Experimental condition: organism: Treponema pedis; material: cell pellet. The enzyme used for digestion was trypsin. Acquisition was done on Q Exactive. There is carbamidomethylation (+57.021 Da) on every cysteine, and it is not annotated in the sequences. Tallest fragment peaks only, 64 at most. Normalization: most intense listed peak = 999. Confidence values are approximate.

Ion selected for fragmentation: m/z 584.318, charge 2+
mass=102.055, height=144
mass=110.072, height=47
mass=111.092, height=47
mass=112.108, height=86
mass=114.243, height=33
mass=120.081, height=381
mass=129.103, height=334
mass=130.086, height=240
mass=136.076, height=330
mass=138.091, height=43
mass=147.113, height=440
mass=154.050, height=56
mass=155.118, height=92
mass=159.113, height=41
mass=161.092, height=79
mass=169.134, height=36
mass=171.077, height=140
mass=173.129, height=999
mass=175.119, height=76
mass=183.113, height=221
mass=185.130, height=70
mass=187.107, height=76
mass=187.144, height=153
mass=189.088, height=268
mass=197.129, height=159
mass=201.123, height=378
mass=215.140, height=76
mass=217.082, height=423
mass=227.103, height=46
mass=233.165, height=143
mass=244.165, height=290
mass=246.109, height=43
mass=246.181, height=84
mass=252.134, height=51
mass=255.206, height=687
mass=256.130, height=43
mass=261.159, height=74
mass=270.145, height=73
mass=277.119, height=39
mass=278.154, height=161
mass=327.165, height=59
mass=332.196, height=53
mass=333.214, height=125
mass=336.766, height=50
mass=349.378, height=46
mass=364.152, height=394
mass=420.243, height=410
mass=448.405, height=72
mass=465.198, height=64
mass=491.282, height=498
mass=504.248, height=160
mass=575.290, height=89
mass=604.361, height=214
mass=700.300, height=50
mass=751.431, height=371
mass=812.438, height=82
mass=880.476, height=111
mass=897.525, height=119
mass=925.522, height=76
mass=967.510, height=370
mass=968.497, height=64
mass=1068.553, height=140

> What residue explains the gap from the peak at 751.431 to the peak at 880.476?
Measured gap 129.045 versus residue mass 129.043: a match to glutamate (E).

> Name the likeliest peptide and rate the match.
  VTSEFIASSVK (0.99)

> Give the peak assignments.
173.129 a2 | 491.282 y5 | 147.113 y1 | 217.082 internal SE | 420.243 y4 | 364.152 internal SEF | 120.081 imm. F | 201.123 b2 | 751.431 y7 | 967.510 y9 | 129.103 y1-H2O | 189.088 internal TS | 130.086 y1-NH3 | 183.113 b2-H2O | 604.361 y6 | 102.055 imm. E | 233.165 internal FI-CO | 1068.553 y10 | 171.077 internal TS-H2O | 333.214 y3 | 880.476 y8 | 246.181 y2 | 161.092 internal TS-CO | 187.107 internal SV | 261.159 internal FI | 270.145 b3-H2O | 465.198 internal TSEF | 332.196 internal FIA | 246.109 internal ASS | 159.113 internal SV-CO | 277.119 internal EF

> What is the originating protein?
RRF2 family protein (TPE_0905, S6A3B0, Treponema pedis), residues 36 to 46.

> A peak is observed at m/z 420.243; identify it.
The m/z 420.243 peak is y4, meaning the last 4 residues (SSVK), charge 1+.